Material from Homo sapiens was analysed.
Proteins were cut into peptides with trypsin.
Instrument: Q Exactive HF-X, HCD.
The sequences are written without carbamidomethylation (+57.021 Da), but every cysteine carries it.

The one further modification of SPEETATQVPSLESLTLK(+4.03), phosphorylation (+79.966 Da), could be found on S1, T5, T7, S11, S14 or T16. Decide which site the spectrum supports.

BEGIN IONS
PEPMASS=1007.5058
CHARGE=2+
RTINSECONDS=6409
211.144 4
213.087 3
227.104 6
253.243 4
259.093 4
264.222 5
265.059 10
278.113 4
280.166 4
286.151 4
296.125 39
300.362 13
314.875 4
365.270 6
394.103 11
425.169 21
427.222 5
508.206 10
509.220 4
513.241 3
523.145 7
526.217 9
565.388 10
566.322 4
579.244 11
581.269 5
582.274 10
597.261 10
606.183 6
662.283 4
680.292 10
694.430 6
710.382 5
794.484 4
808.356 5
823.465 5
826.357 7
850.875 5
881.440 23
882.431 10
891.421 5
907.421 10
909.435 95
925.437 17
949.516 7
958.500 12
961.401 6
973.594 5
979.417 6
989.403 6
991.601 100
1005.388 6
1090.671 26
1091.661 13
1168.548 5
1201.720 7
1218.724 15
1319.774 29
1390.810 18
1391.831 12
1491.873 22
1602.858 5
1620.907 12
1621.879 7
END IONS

b3 at 394.103, y14 at 1491.873 and y15 at 1620.907 can be matched with the modification on S1, but not with it on T5. Putting the modification on S1 matches y12 at 1319.774, y13 at 1390.810 and y14 at 1491.873; putting it on T7 does not. y9 at 991.601, y10 at 1090.671 and y12 at 1319.774 can be matched with the modification on S1, but not with it on S11. The modified residue is S1: S(+79.97)PEETATQVPSLESLTLK(+4.03).

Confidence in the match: firm, 99%
Matched peaks:
y9 991.601
b3-H3PO4 296.125
y12 1319.774
y10 1090.671
y14 1491.873
b4-H3PO4 425.169
y13 1390.810
b9-H3PO4 925.437
y11 1218.724
y15 1620.907
b3 394.103
b2 265.059
b6-H3PO4 597.261
y5 565.388
b5-H3PO4 526.217
b8-H3PO4 826.357
b4 523.145
y3 365.270
int. PE 227.104
b5-H2O 606.183
y6 694.430
b9-H2O 1005.388
y9-H2O 973.594
int. PSLE 427.222
y2 264.222
int. EE 259.093